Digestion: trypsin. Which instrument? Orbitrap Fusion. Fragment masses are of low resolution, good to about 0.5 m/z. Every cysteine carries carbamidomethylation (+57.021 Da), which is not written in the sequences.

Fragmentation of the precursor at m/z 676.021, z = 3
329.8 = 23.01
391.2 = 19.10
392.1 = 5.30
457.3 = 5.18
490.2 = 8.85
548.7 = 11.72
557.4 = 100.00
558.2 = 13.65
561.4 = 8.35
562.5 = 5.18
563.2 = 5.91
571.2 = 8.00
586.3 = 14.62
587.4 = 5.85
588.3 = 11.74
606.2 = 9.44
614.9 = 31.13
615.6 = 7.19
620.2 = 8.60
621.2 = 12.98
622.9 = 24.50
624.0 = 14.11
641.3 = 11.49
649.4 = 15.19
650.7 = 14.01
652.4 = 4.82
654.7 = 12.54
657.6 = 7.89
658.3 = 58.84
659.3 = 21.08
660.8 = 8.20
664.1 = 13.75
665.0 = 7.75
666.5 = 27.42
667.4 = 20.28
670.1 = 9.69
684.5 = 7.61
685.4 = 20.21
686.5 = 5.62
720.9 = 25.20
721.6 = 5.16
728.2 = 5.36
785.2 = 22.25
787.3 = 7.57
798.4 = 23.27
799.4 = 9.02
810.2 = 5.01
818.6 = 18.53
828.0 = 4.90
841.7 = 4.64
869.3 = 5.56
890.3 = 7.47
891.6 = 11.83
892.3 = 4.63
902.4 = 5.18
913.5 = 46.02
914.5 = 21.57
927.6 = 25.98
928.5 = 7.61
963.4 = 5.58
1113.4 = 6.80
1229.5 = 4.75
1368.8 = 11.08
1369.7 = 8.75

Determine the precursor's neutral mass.
By the relation M = (m/z − 1.00728) × 3, M is 2025.041 Da.

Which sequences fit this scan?
KATATIVIDPNDEPAVTDR [99%]

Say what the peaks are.
329.8 = y_6++ | 391.2 = y_3 | 392.1 = y_3 isotope | 457.3 = b_9++ | 490.2 = y_4 | 557.4 = y_10++ | 561.4 = y_5 | 586.3 = b_6 | 587.4 = b_6 isotope | 614.9 = y_11++ | 620.2 = b_12++ | 641.3 = y_6-NH3 | 658.3 = y_6 | 659.3 = y_6 isotope | 670.1 = prec-H2O+++ | 685.4 = b_7 | 686.5 = b_7 isotope | 720.9 = y_13++ | 787.3 = y_7 | 798.4 = b_8 | 799.4 = b_8 isotope | 818.6 = b_16++ | 828.0 = y_15++ | 902.4 = y_8 | 913.5 = b_9 | 914.5 = b_9 isotope | 1113.4 = y_10 | 1368.8 = b_13 | 1369.7 = b_13 isotope

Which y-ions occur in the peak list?
y3, y4, y5, y6, y7, y8, y10, y11, y13 and y15.

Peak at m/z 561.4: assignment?
That peak, m/z 561.4, is y_5: the last 5 residues (AVTDR), charge 1+.